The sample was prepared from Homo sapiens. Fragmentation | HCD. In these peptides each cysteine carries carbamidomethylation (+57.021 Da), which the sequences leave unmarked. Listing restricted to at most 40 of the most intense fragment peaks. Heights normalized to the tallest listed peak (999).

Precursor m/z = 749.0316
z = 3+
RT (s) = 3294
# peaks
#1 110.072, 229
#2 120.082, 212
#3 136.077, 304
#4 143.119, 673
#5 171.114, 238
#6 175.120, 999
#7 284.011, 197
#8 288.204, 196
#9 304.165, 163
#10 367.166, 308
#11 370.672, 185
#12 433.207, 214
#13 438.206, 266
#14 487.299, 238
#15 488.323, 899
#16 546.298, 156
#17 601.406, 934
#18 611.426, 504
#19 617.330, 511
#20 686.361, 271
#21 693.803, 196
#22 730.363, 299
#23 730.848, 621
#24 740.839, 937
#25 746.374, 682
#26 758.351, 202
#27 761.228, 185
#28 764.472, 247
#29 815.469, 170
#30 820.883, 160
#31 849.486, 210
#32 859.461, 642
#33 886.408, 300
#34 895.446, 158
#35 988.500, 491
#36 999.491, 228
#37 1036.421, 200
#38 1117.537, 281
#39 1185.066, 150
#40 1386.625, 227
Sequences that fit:
#1 [Carbamyl]-VKEETQQLEEELEALEER (90%)
Formula: C93H153N25O39; Calculated monoisotopic mass: 2244.0758 Da; Mass error: -1.2 ppm; Intensity explained: 31%; Backbone bonds with an ion: 9 of 17; Protein: Phosphatidylinositol-3-phosphate phosphatase MTMR7 (MTMR7, Q9Y216); Location: 524-541; Measured neutral mass: 2244.073 Da; Residues whose order the peaks leave open: V1-E9
Labelled peaks:
y1	175.120
y2	304.165
y3	433.207
y4	546.298
y5	617.330
y6	746.374
y7	859.461
y8	988.500
y9	1117.537
b11	1386.625